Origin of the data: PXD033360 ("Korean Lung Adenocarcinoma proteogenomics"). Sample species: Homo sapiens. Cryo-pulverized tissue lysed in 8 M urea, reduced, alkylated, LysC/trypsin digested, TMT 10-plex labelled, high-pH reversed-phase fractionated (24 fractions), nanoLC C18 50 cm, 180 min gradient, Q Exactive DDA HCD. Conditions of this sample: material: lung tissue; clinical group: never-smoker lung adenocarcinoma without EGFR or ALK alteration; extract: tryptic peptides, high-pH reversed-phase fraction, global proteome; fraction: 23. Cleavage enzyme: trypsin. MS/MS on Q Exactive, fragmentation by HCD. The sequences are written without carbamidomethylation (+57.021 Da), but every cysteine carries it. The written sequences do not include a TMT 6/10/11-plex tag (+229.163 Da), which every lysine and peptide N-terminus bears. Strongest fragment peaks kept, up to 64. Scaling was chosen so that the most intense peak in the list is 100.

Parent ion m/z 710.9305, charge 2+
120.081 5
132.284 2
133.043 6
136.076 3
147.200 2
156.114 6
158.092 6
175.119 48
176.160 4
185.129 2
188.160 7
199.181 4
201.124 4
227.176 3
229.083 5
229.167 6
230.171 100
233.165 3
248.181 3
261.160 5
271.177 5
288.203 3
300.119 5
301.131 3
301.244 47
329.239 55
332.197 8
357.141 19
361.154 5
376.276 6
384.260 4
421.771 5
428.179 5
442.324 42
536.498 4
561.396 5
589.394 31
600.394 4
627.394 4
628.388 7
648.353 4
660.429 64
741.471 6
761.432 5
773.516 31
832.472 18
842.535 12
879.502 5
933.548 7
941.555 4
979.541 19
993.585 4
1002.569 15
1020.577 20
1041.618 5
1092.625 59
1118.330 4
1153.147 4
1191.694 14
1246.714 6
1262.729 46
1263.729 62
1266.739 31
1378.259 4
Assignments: 120.081 imm. F, 133.043 imm. C(cam), 158.092 y1-17, 175.119 y1, 185.129 internal AL, 199.181 internal LL-28, 201.124 internal SL, 227.176 internal LL, 230.171 intact tag, 233.165 internal LF-28, 261.160 internal LF, 271.177 y2-17, 288.203 y2, 301.244 a1, 329.239 b1, 332.197 internal LFA, 361.154 internal LCS, 384.260 y3-17, 442.324 b2, 561.396 a3, 589.394 b3, 648.353 y5, 660.429 b4, 761.432 y6, 773.516 b5, 832.472 y7, 933.548 b6, 979.541 y8, 1002.569 b7-18, 1020.577 b7, 1092.625 y9
What it could be: {"VLFALCSLLR": "99%"}
Molecular formula: C63[13C]4H114N15[15N]O15S
Calculated monoisotopic mass: 1419.8475 Da
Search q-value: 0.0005
Source protein: Nucleotide exchange factor SIL1 (SIL1, Q9H173)
Residues: 289-298
Neutral mass: 1419.846 Da
Order not fixed by the main ion series: none